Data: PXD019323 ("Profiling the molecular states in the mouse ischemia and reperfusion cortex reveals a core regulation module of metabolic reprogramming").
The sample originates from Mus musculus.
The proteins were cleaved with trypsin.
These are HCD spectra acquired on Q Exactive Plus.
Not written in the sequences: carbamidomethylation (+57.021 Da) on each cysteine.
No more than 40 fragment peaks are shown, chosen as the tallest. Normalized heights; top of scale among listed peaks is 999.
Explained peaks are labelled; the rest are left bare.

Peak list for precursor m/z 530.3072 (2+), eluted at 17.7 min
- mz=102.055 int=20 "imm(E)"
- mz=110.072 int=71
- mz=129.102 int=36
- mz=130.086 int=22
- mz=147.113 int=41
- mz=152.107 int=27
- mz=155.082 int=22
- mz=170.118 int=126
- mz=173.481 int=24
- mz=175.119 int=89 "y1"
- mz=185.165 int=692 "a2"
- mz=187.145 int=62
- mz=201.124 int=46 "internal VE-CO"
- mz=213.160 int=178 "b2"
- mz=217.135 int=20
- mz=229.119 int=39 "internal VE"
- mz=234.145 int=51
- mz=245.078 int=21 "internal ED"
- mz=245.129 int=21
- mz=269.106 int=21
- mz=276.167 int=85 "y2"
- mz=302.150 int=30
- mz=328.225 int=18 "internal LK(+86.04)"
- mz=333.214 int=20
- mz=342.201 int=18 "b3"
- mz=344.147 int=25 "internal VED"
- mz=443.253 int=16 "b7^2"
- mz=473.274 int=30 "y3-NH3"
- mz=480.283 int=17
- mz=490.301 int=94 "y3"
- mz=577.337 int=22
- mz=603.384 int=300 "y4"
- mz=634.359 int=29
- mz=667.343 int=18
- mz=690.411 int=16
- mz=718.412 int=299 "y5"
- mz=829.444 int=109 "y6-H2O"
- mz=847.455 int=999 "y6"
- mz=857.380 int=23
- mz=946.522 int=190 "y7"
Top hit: LVEDLK(+86.04)TR
Match probability: 0.90
Mods: hydroxyisobutyrylation on K6 | Calculated mass: 1058.5972 Da | Explained intensity: 82% | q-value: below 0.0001 | Neutral mass: 1058.600 Da | Order not fixed by the main ion series: none